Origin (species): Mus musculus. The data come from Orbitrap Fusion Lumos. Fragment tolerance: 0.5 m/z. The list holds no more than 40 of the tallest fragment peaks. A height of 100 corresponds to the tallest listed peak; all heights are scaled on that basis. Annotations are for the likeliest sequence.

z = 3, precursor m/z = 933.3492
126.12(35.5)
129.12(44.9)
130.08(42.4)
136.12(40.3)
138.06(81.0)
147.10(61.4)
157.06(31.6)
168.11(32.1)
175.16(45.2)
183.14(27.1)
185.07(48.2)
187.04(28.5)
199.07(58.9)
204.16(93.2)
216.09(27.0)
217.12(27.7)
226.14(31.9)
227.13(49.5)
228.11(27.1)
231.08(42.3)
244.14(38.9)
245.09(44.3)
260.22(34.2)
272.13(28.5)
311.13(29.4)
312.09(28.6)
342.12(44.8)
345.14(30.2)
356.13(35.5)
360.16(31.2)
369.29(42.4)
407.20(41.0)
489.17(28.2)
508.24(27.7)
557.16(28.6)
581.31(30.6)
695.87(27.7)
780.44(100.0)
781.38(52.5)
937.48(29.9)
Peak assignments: -
Peptide call: unknown
Measured neutral mass: 2797.026 Da